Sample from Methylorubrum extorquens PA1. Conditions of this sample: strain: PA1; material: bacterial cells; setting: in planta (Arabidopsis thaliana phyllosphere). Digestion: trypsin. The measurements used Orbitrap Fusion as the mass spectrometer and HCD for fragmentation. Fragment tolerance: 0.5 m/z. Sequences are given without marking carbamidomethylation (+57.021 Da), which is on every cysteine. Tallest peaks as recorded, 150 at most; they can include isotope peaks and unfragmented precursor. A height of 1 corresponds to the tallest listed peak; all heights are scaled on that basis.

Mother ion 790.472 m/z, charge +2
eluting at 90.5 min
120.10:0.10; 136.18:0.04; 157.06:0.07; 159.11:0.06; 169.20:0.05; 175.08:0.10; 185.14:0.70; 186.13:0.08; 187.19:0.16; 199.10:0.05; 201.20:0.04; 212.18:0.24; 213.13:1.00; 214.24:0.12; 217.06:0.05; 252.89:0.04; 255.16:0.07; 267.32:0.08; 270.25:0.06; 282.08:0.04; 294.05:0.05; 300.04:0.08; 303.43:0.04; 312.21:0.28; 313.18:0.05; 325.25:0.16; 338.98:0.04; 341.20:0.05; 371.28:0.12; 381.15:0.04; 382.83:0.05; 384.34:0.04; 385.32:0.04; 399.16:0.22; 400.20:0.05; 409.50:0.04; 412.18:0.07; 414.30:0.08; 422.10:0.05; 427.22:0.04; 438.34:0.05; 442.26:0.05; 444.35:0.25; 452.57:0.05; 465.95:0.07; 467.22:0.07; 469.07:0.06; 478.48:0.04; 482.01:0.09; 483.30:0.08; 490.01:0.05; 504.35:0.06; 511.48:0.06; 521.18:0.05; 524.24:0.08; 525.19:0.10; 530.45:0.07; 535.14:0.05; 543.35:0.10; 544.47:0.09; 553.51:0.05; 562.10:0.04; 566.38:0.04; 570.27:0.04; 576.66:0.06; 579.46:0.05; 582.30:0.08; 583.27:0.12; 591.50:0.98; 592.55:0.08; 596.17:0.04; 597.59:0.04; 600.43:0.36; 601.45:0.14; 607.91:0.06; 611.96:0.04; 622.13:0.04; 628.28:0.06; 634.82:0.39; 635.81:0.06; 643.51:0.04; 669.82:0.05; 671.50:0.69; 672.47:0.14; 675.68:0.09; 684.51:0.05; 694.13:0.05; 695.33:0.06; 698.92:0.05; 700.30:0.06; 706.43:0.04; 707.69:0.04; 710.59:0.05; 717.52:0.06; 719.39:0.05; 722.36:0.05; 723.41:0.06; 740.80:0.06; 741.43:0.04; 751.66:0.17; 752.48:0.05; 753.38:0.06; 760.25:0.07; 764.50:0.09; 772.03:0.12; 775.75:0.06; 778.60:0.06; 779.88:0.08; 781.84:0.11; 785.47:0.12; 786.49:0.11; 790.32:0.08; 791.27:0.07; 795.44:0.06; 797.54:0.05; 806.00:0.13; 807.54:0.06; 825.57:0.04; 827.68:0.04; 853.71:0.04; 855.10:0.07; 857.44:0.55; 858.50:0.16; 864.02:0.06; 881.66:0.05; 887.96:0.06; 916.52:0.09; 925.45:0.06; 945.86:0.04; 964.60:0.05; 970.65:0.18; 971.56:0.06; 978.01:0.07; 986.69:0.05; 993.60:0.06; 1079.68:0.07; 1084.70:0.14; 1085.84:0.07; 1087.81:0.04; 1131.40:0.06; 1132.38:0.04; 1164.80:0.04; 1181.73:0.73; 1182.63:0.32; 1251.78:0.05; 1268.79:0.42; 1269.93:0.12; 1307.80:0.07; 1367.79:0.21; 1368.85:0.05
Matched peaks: y1 +R (175.08), y4 +GLV (444.35), y5 +V (543.35), y6 +G (600.43), y7 +A (671.50), y8 +W (857.44), y9 +L (970.65), y10 +N (1084.70), y11 +P (1181.73), y11++ (591.50), y12 +S (1268.79), y12++ (634.82), y13 +V (1367.79), b2 +LV (213.13), b3 +V (312.21), b4 +S (399.16), b7 +PNL (723.41), y12-NH3 (1251.78), b7-NH3 (706.43), a2 (185.14), a4 (371.28), precursor-H2O++ (781.84), imm(W) (159.11), b4 isotope (400.20), y6 isotope (601.45), y7 isotope (672.47), y8 isotope (858.50), y9 isotope (971.56), y10 isotope (1085.84), y11 isotope (1182.63), y12 isotope (1269.93), y13 isotope (1368.85)
Match: LVVSPNLWAGVGLVR - 99%
Modified residues: none
Chemical formula: C74H122N20O18
Calculated mass: 1578.9246 Da
Intensity explained: 54%
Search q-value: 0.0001
Protein: Alkanesulfonate monooxygenase (ssuD, B7KX11)
Location: 290-304
Order taken from the database: L1-V2, G12-V14